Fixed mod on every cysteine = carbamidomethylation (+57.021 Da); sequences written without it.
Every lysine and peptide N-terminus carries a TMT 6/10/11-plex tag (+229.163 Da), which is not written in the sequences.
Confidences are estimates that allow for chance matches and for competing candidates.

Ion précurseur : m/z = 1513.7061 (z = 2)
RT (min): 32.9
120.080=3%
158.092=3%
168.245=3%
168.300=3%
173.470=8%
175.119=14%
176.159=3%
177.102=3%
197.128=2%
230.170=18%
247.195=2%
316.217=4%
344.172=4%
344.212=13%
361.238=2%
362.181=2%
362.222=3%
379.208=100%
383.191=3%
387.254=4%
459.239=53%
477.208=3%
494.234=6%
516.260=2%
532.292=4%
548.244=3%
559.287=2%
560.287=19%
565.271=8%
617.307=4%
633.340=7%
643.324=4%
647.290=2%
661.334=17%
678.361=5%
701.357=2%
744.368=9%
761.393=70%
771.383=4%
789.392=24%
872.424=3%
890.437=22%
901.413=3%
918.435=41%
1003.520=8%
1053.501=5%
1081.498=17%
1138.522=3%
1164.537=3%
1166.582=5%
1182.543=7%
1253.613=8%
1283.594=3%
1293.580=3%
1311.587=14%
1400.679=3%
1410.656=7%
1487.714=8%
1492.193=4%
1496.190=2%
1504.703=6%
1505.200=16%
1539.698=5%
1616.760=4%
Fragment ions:
mz,ion
175.119,y1
379.208,y3
494.234,y4
565.271,y5
761.393,y7
890.437,y8
1003.520,y9
1166.582,y10
1253.613,y11
1400.679,y12
1487.714,y13
744.368,y13++
1616.760,y14
344.212,b1
459.239,b2
560.287,b3
661.334,b4
789.392,b5
918.435,b6
1081.498,b7
1182.543,b8
1311.587,b9
1410.656,b10
1539.698,b11
158.092,y1-NH3
362.181,y3-NH3
477.208,y4-NH3
548.244,y5-NH3
872.424,y8-H2O
643.324,b4-H2O
771.383,b5-H2O
901.413,b6-NH3
1164.537,b8-H2O
1293.580,b9-H2O
316.217,a1
532.292,a3
633.340,a4
1053.501,a7
1283.594,a9
1504.703,precursor-H2O++
1505.200,precursor-NH3++
197.128,PV internal
383.191,PVAD internal
120.080,imm. F
230.170,tag ion
Peptide call: NDTTQEYTEVESFSYLEPVADGFR
Assignment confidence: near certain
Modifications: only the fixed ones
Chemical formula: C131[13C]4H197N30[15N]O48
Calculated mass: 3025.4032 Da
Precursor mass error: -1.8 ppm
Explained intensity: 90%
Backbone bonds with an ion: 21 of 23
Organism: Chaetomium thermophilum
Neutral mass: 3025.398 Da

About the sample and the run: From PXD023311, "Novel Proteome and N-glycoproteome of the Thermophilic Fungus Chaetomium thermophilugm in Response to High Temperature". The sample was obtained from Thermochaetoides thermophila. The sample was digested using trypsin. For these measurements the instrument was Q Exactive Plus and fragmentation was done by HCD.